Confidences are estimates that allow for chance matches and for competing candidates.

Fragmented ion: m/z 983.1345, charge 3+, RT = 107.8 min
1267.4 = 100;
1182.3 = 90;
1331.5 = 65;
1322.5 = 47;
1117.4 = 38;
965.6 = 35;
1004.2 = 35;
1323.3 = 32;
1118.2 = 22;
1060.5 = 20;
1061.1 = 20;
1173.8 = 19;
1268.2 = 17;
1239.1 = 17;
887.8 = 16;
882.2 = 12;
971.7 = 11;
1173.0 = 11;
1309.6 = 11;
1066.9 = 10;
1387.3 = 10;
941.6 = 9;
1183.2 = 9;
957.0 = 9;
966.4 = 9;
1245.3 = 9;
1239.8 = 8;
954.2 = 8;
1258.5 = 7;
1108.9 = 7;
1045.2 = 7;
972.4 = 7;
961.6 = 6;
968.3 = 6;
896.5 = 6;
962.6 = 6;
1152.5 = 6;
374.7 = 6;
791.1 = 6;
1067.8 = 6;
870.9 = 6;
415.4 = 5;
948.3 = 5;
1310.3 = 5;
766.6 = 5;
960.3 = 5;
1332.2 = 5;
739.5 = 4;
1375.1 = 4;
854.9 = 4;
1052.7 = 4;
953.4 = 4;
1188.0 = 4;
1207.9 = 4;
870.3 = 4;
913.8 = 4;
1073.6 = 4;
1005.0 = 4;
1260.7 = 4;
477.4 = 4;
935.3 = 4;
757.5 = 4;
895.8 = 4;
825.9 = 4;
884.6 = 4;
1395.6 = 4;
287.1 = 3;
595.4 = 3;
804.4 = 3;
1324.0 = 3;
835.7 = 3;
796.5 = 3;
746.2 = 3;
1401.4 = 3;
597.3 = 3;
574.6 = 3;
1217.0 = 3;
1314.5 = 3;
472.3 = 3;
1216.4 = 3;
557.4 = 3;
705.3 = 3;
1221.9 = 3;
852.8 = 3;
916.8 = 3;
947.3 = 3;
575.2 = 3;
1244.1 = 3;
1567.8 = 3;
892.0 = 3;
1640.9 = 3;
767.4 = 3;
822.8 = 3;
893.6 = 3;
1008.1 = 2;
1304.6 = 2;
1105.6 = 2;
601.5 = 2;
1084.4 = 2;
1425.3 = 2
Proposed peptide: (cam)-TQQGIENLTDEEAAEIIATDRDSSQR
Conf.: 80%
Alternative assignments: none
Precursor neutral mass: 2946.382 Da
What each peak is: 477.4 [y4], 953.4 [y17 2+], 1004.2 [y18 2+ +T], 1060.5 [y19 2+ +L], 1117.4 [y20 2+ +N], 1182.3 [y21 2+ +E], 1239.1 [y22 2+ +I], 1267.4 [y23 2+ +G], 1331.5 [y24 2+ +Q], 287.1 [b2 +(cam)-TQ], 472.3 [b4 +QG], 941.6 [b8], 957.0 [b17 2+], 1387.3 [b25 2+], 1173.0 [y21-H2O 2+], 887.8 [y24 3+ or y16-NH3 2+]

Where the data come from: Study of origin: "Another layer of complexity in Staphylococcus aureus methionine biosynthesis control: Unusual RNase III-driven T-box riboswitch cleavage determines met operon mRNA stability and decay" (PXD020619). Sampled organism(s): Staphylococcus aureus subsp. aureus str. Newman. Proteolytic enzyme: trypsin. Fragment ions were generated by CID. Fragment m/z values are accurate only to about 0.5.